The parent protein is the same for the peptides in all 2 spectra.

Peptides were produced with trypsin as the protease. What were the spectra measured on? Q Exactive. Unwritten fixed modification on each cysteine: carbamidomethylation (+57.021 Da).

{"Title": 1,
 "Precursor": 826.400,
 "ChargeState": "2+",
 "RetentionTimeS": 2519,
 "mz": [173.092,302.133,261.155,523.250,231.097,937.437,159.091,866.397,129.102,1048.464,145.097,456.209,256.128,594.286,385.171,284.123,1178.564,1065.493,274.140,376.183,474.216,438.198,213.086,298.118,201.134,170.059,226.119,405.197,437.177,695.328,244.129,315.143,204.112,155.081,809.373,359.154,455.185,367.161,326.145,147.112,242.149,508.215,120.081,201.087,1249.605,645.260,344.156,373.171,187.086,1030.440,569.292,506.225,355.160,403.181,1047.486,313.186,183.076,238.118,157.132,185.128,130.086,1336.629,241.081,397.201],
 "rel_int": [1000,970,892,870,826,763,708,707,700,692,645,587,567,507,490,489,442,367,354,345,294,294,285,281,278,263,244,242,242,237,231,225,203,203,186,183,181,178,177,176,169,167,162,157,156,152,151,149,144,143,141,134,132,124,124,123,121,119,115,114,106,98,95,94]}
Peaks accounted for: {"immonium F": 120.081, "y1-H2O": 129.102, "y1-NH3": 130.086, "a2": 145.097, "y1": 147.112, "b2-H2O": 155.081, "int. AL-CO": 157.132, "b2": 173.092, "int. EA-H2O": 183.076, "int. AL": 185.128, "int. EA": 201.087, "int. TE-H2O": 213.086, "int. TE": 231.097, "int. LQ": 242.149, "y2-NH3": 244.129, "b3-H2O": 256.128, "y2": 261.155, "b3": 274.140, "int. ATE-H2O": 284.123, "int. ATE": 302.133, "int. ALQ": 313.186, "int. AGNT": 344.156, "y3-NH3": 359.154, "int. ATEA": 373.171, "y3": 376.183, "b4-H2O": 385.171, "b4": 403.181, "b5-H2O": 456.209, "b5": 474.216, "y4-NH3": 506.225, "y4": 523.250, "b6-H2O": 569.292, "y5": 594.286, "y6": 695.328, "y7": 809.373, "y8": 866.397, "y9": 937.437, "y10-H2O": 1047.486, "y10-NH3": 1048.464, "y10": 1065.493, "y11": 1178.564, "y12": 1249.605}
Ranked matches:
* TATEALQAGNTAFDNK (very high, 99%)

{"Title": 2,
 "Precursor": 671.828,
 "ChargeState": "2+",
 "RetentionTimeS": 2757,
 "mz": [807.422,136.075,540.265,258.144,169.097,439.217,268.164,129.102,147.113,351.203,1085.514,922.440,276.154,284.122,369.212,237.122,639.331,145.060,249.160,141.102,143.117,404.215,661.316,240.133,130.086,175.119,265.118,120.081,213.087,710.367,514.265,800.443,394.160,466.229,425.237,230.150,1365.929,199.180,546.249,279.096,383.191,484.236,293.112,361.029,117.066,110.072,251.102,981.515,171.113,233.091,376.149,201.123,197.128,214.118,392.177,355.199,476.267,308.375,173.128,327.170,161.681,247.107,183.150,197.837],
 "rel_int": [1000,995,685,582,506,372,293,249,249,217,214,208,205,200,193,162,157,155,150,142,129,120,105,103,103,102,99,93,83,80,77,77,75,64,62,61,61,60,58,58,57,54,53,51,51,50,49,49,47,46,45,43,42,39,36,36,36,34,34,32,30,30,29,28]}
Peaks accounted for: {"a2": 117.066, "y1-H2O": 129.102, "y1-NH3": 130.086, "immonium Y": 136.075, "int. PA-CO": 141.102, "int. GI-CO": 143.117, "b2": 145.060, "y1": 147.113, "int. PA": 169.097, "int. GI": 171.113, "int. VT-CO": 173.128, "int. VT": 201.123, "int. DP": 213.087, "a3": 230.150, "int. TY-CO": 237.122, "b3-H2O": 240.133, "int. TY-H2O": 247.107, "int. YD-CO": 251.102, "b3": 258.144, "int. TY": 265.118, "int. PAV": 268.164, "y2": 276.154, "int. YD": 279.096, "int. DPA": 284.122, "int. YE": 293.112, "int. PAVT": 369.212, "int. YDP": 376.149, "int. DPAV": 383.191, "int. IYD": 392.177, "int. TYE": 394.160, "y7++": 404.215, "y3": 439.217, "y4": 540.265, "y5": 639.331, "int. PAVTYE": 661.316, "y6": 710.367, "y7": 807.422, "y8": 922.440, "y9": 1085.514}
Ranked matches:
* SGIYDPAVTYEK (very high, 99%)

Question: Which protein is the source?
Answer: DUF4398 domain-containing protein (HMPREF9195_01441, A0AA87NM54, Treponema medium).

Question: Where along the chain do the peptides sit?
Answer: TATEALQAGNTAFDNK (108-123), SGIYDPAVTYEK (221-232).

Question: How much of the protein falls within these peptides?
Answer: Residues covered: 28; residues in the protein: 238; coverage: 12%.